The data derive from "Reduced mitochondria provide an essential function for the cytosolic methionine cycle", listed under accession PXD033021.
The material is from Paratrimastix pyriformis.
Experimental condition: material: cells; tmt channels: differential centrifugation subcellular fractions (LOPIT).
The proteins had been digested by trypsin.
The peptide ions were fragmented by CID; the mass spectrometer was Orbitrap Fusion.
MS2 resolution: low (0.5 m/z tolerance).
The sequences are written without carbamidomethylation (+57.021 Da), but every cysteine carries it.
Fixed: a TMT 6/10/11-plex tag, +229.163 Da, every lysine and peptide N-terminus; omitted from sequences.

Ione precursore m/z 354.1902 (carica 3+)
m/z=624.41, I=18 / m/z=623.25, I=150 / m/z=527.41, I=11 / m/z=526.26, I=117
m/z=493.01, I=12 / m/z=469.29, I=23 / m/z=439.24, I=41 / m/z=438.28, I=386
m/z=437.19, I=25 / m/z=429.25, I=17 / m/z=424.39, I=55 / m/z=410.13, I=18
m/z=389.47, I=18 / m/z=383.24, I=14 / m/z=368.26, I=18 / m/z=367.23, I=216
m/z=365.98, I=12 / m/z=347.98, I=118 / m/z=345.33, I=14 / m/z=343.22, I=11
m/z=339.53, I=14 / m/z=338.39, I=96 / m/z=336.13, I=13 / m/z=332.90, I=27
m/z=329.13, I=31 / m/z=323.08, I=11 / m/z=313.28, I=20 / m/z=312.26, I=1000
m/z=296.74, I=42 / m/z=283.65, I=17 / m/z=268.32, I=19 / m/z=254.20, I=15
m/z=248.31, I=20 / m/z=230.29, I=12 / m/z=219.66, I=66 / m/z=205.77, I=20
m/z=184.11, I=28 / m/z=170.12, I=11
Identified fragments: 184.11 b1++, 219.66 b2++, 296.74 b4++, 312.26 y5++, 338.39 y2, 347.98 y6++, 367.23 b1, 368.26 b1 13C, 438.28 b2, 439.24 b2 13C, 469.29 y3, 526.26 y4, 527.41 y4 13C, 623.25 y5, 624.41 y5 13C
Top hit: HAPGMYR (prob. 98%)
Modifications: only the fixed ones | Chemical formula: C44[13C]4H74N13[15N]O11S | Calculated monoisotopic mass: 1059.5487 Da | Matched intensity: 85% | Bond coverage: 5 of 6